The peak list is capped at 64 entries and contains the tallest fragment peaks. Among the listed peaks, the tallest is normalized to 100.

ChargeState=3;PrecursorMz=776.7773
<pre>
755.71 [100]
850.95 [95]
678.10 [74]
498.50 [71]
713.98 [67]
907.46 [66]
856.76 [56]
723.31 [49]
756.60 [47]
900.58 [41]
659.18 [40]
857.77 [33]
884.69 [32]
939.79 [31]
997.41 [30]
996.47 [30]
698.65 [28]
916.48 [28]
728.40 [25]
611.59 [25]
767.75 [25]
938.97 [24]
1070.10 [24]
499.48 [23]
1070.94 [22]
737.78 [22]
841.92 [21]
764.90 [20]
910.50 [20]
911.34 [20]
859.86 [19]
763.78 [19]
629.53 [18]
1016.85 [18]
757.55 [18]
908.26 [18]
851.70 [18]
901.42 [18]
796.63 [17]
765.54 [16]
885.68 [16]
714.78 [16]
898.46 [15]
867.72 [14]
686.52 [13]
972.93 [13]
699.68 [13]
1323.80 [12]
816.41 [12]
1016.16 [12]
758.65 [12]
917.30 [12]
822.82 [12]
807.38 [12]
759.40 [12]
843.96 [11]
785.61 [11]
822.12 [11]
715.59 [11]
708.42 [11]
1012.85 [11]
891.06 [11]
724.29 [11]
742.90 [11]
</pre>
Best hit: ATEEVVGVVKPYSITGSLPLIR (prob. 90%)
Modified residues: none
Theoretical neutral mass: 2327.3100 Da
Backbone bonds with an ion: 10 of 21
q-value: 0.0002
Observed mass: 2327.310 Da
Order taken from the database: A1-V6, P11-I14, P19-R22
Peak assignments:
- y4, 498.50
- y4 M+1, 499.48
- y5, 611.59
- b6, 629.53
- y12 2+, 659.18
- b7, 686.52
- y6, 698.65
- y6 M+1, 699.68
- y13 2+, 723.31
- y7, 755.71
- y7 M+1, 756.60
- b8, 785.61
- b16 2+, 816.41
- y15 2+, 822.12
- y16 2+, 850.95
- y8, 856.76
- y8 M+1, 857.77
- b17 2+, 859.86
- b9, 884.69
- b9 M+1, 885.68
- b18 2+, 916.48

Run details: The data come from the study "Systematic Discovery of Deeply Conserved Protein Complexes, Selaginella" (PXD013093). The sample derives from Selaginella moellendorffii. Conditions of this sample: run type: fraction series; material: green tissue; extract: native protein extract, size exclusion chromatography; fraction: SEC fraction 23. Digested with trypsin. Acquisition instrument: Orbitrap Fusion Lumos. Fragments were measured at unit resolution, so match them within 0.5 m/z.